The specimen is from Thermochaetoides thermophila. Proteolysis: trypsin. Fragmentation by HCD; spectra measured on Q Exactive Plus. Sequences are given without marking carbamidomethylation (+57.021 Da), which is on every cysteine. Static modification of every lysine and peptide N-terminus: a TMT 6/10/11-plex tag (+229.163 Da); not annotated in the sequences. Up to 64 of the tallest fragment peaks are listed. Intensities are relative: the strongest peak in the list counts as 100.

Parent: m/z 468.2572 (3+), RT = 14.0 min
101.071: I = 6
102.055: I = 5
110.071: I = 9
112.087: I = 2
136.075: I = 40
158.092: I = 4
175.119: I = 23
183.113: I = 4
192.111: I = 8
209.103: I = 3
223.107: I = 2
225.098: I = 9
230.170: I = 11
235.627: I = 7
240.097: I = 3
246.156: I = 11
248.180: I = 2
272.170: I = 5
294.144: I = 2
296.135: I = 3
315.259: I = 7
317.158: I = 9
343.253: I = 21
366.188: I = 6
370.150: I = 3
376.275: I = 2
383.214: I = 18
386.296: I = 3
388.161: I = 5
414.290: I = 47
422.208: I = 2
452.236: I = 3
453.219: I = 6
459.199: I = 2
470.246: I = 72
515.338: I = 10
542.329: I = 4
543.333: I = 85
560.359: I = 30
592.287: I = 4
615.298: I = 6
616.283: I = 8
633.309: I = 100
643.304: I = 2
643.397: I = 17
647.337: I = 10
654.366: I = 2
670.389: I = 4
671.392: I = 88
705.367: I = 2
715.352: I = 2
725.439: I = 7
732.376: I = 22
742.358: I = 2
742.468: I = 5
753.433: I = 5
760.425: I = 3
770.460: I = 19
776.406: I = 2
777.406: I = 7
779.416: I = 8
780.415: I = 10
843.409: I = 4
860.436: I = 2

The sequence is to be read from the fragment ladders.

The precursor is at m/z 468.2572, its charge is 3+, and its neutral mass is 1401.750 Da.

y ions read from the C-terminal end; the starting point is water plus a proton (19.018):
y1 175.119: +156.101 = R
y2 246.156: +71.037 = A
y3 383.214: +137.058 = H
y4 470.246: +87.032 = S
y5 633.309: +163.063 = Y
y6 732.376: +99.067 = V
y7 860.436: +128.060 = Q
Last y -> MH+ (whole peptide): 542.32 = an open gap

The b ladder begins at 1.007 (a proton) and is read from the N-terminus:
b1 343.253: +342.246 = L/I with the terminal +229.16
b2 414.290: +71.037 = A
b3 543.333: +129.043 = E
b4 671.392: +128.059 = Q
b5 770.460: +99.068 = V

With a calculated mass of 1401.757 Da, IAEQVYSHAR is the matched peptide. The masses do not tell L from I, so that choice is not read from the ladders.

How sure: 99%
Peak labels:
mz,ion
633.309,y5
671.392,b4
543.333,b3
470.246,y4
414.290,b2
136.075,immonium Y
175.119,y1
732.376,y6
343.253,b1
770.460,b5
383.214,y3
643.397,a4
230.170,tag ion
246.156,y2
515.338,a3
225.098,internal-SH
317.158,y5²⁺
110.071,immonium H
616.283,y5-NH3
192.111,y3²⁺
315.259,a1
235.627,y4²⁺
453.219,y4-NH3
366.188,y3-NH3
615.298,y5-H2O
101.071,immonium Q
102.055,immonium E
388.161,internal-YSH
742.468,a5
753.433,b5-NH3
158.092,y1-NH3
843.409,y7-NH3
452.236,y4-H2O
296.135,internal-SHA
386.296,a2
209.103,internal-HA
370.150,internal-YSH-H2O
422.208,y7-NH3²⁺
654.366,b4-NH3
715.352,y6-NH3
860.436,y7
459.199,internal-YSHA
112.087,immonium R-NH3